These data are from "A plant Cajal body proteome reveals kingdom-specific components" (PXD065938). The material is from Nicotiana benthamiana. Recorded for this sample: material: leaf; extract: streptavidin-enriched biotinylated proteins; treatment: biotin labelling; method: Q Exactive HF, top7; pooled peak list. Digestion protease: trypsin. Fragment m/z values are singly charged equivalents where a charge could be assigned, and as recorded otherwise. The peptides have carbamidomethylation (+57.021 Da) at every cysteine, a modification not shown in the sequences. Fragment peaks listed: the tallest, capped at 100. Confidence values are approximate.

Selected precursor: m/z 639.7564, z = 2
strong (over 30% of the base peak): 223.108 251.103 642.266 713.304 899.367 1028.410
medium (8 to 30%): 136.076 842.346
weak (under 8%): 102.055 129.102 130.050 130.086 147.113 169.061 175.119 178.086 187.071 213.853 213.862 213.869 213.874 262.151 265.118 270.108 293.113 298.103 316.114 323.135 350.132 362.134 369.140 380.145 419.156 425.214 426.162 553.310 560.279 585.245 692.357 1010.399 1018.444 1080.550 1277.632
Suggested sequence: SYEGEAGCYSR (99%)
Calculated monoisotopic mass: 1277.4983 Da; Error: -0.0 ppm; Matched intensity: 91%; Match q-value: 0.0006; Neutral mass: 1277.498 Da; Order not fixed by the main ion series: S1-Y2
Annotated peaks:
ion	m/z
y_1	175.12
y_2	262.15
y_3	425.21
y_4	585.25
y_5	642.27
y_6	713.30
y_7	842.35
y_8	899.37
y_9	1028.41
b_2	251.10
b_3	380.15
y_9-H2O	1010.40
b_3-H2O	362.13
b_4-H2O	419.16
a_2	223.11
internal EG-H2O	169.06
internal EG	187.07
internal YE-CO	265.12
internal YE	293.11
internal EGE-H2O	298.10
internal EGE	316.11
internal YEG	350.13
immonium E	102.06
immonium Y	136.08